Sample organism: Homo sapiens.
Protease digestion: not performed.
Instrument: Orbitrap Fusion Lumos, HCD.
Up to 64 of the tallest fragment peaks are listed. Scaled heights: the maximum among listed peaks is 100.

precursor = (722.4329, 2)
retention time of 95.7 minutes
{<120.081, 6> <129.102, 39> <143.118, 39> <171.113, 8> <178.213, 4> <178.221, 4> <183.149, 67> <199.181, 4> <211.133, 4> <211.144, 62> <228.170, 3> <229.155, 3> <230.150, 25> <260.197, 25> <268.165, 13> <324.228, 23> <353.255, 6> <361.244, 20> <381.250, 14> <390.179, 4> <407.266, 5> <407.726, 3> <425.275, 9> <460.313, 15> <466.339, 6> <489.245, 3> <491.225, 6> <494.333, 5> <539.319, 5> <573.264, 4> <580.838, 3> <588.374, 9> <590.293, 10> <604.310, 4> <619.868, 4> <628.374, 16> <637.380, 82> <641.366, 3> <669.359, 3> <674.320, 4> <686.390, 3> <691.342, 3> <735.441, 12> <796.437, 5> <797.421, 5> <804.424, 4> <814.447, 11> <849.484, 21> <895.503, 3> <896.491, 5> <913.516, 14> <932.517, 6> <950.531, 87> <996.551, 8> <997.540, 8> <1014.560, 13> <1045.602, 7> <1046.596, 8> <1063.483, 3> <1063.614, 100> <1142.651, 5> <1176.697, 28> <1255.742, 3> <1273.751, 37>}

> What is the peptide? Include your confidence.
GIPLLTNFQVTKL (99%)

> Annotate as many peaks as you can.
y9 1063.614, y8 950.531, y11^2 637.380, int(IP-CO) 183.149, int(IP) 211.144, a2 143.118, y11 1273.751, y10 1176.697, int(TK) 230.150, y2 260.197, int(IPL) 324.228, y7 849.484, y3 361.244, y11-H2O^2 628.374, y4 460.313, b4 381.250, b3 268.165, y6 735.441, int(PLLT) 425.275, y5 588.374, b2 171.113, y9-NH3 1046.596, y9-H2O 1045.602, int(TNFQ) 491.225, a5 466.339, y8-H2O 932.517, immonium F 120.081, a4 353.255, b5 494.333, int(PLLTN) 539.319, int(NFQ) 390.179, int(NFQV) 489.245, int(PLLTNF) 686.390, y11-H2O 1255.742